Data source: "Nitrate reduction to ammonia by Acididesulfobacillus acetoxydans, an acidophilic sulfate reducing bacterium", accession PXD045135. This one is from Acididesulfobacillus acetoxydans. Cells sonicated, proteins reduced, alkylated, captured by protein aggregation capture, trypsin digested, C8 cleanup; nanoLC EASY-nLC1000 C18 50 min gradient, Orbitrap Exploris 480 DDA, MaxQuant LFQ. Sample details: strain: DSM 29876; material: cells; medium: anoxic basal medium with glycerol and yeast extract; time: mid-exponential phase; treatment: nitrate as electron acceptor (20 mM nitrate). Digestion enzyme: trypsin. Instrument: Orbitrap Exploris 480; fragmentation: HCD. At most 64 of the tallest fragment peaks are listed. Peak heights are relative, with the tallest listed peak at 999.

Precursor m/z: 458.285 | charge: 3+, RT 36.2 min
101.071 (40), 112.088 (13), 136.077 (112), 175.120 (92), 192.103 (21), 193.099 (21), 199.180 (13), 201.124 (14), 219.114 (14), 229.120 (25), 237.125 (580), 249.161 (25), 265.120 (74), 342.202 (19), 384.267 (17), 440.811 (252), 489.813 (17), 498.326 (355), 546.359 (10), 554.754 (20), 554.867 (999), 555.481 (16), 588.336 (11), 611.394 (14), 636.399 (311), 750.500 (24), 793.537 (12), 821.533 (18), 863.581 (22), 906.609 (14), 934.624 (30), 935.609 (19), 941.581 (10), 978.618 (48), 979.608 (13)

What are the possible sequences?
TYIDLIRPLLR
Probability: 99%
Alternatives: n/a

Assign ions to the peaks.
y_9^2 554.867 | a_2 237.125 | y_8^2 498.326 | y_10^2 636.399 | y_7^2 440.811 | imm Y 136.077 | y_1 175.120 | b_2 265.120 | y_8-17 978.618 | internal ID 229.120 | y_6-17 750.500 | y_7-17 863.581 | internal IDL 342.202 | y_8-17^2 489.813 | y_6^2 384.267 | internal ID-28 201.124 | imm R-17 112.088

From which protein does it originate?
Cobalt-precorrin-3B C(17)-methyltransferase (DEACI_2577, A0A8S0XC25), residues 20 to 30.

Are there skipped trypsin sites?
The peptide contains none.

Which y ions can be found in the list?
y1, y6, y7, y8, y9 and y10.

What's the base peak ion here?
The identity of the m/z 554.867 peak is y_9^2: the last 9 residues (IDLIRPLLR), charge 2+.